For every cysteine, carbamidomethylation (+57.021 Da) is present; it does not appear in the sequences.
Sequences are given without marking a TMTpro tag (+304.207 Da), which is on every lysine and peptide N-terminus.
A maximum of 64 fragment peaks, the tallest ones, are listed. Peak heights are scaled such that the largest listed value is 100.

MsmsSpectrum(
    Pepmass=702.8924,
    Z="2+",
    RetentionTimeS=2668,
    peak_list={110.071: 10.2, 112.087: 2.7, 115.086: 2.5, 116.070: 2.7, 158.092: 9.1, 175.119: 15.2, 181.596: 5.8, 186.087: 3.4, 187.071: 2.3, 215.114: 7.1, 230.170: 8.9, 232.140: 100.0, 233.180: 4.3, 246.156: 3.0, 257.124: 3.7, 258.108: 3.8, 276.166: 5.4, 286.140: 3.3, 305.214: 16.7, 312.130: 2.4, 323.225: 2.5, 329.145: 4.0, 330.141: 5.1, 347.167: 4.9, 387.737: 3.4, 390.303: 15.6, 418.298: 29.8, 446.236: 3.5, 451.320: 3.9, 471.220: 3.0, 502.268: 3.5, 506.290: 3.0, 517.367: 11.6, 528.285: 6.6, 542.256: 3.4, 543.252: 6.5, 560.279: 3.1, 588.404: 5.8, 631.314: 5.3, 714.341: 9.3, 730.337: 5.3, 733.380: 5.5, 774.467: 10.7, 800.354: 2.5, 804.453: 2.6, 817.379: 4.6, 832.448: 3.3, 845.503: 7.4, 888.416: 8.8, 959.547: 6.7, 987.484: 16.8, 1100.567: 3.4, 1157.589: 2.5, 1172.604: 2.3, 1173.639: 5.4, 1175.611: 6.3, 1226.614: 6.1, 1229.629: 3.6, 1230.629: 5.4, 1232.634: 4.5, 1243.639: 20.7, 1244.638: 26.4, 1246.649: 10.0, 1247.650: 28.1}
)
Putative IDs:
* IVADAANVDGR: secure
PTMs: only the fixed ones; Calculated mass: 1403.7693 Da; Error: +0.7 ppm; Source protein: von Willebrand factor A domain-containing protein 8 (Vwa8, Q8CC88); Protein's organism: Mus musculus; Measured neutral mass: 1403.770 Da; Residues the ladder does not order: D4-A5
Labelled peaks: 112.087 immonium R-NH3, 158.092 y(1)-NH3, 175.119 y(1), 186.087 internal-AN, 187.071 internal-AD, 215.114 y(2)-NH3, 232.140 y(2), 257.124 internal-AAN, 258.108 internal-ADA, 286.140 internal-VAD, 305.214 intact tag, 329.145 internal-NVD, 330.141 y(3)-NH3, 347.167 y(3), 390.303 a(1), 418.298 b(1), 446.236 y(4), 517.367 b(2), 543.252 y(5)-NH3, 560.279 y(5), 588.404 b(3), 631.314 y(6), 774.467 b(5), 800.354 y(8)-NH3, 817.379 y(8), 845.503 b(6), 888.416 y(9), 959.547 b(7), 987.484 y(10), 1173.639 b(9)

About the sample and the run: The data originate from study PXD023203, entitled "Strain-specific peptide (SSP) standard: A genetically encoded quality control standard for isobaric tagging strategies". Species sampled: Mus musculus. Sample details: material: liver; mixed channels: liver from 8 mouse strains (129S1/SvImJ, A/J, C57BL/6J, CAST/EiJ, NOD/ShiLtJ, NZO/HlLtJ, PWK/PhJ, WSB/EiJ). Digestion enzyme: trypsin. Run on Orbitrap Eclipse, fragmented with HCD.